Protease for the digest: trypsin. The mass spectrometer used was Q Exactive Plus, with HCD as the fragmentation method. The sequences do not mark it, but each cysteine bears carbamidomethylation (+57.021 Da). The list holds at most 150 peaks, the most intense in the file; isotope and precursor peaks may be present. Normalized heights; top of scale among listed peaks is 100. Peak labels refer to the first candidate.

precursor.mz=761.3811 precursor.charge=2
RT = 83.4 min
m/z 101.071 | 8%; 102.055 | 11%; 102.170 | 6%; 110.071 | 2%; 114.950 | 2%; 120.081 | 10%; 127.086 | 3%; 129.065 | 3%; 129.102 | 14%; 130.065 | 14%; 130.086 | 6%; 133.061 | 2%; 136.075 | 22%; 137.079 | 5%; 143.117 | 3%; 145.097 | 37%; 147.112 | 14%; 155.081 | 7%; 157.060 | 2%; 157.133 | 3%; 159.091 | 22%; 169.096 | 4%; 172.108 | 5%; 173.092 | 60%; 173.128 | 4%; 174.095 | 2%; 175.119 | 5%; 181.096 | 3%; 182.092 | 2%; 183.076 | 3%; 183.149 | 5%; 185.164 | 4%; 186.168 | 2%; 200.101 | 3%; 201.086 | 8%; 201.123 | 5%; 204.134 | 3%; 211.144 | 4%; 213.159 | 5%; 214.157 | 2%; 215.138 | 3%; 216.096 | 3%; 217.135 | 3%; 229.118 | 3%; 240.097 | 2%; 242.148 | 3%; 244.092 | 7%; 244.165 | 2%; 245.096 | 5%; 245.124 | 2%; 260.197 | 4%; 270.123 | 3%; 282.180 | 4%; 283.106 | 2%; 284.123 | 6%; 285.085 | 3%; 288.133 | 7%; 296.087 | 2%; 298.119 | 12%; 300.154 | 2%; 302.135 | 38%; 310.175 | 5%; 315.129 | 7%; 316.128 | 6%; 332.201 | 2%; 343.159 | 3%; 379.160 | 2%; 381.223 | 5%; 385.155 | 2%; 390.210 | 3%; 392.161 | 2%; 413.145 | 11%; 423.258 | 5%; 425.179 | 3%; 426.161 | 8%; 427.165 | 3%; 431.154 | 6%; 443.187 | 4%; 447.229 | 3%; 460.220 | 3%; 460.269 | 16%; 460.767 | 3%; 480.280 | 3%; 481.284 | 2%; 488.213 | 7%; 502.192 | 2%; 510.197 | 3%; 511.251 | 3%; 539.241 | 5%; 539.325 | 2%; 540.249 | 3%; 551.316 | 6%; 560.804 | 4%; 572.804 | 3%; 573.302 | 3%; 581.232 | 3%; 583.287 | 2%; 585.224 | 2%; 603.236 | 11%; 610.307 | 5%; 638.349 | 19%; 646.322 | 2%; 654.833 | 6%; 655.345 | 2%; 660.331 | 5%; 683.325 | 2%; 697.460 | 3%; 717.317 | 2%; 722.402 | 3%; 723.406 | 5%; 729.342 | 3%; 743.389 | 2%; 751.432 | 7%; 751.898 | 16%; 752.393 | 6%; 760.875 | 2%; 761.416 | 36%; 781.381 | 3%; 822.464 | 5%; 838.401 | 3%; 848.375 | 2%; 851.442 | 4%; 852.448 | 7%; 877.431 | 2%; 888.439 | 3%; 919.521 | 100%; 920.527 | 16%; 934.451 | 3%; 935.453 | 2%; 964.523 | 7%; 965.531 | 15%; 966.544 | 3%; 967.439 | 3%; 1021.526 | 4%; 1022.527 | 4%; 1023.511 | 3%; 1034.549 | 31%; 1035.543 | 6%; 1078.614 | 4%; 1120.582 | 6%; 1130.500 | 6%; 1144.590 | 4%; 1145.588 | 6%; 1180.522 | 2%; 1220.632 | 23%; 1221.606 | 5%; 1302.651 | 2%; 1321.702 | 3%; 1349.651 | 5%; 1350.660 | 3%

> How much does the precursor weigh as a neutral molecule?
Mass (neutral) 1520.748 Da, computed as (m/z − 1.00728) × 2.

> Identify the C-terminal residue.
Lysine, written K.

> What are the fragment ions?
* 101.071 = imm(Q)
* 102.055 = imm(E)
* 129.102 = y1-H2O
* 130.086 = y1-NH3
* 136.075 = imm(Y)
* 137.079 = imm(Y) isotope
* 145.097 = a2
* 147.112 = y1
* 155.081 = b2-H2O
* 159.091 = imm(W)
* 169.096 = int(PA)
* 173.092 = b2
* 173.128 = int(LS-CO)
* 174.095 = b2 isotope
* 183.076 = int(AE-H2O)
* 201.086 = int(AE)
* 201.123 = int(LS)
* 216.096 = int(SQ)
* 260.197 = y2
* 282.180 = int(PAL)
* 284.123 = b3-H2O
* 288.133 = int(EW-CO)
* 298.119 = int(EW-H2O)
* 302.135 = b3
* 316.128 = int(EW)
* 379.160 = int(SQY)
* 413.145 = int(EWD-H2O)
* 423.258 = y3
* 431.154 = int(EWD)
* 460.220 = a4
* 460.269 = y8^2
* 460.767 = y8^2 isotope
* 488.213 = b4
* 502.192 = int(AEWD)
* 551.316 = y4
* 585.224 = b5-H2O
* 603.236 = b5
* 638.349 = y5
* 660.331 = int(PALSQY)
* 751.432 = y6
* 822.464 = y7
* 919.521 = y8
* 920.527 = y8 isotope
* 1034.549 = y9
* 1035.543 = y9 isotope
* 1220.632 = y10

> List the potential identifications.
1. TAEWDPALSQYLK (0.99)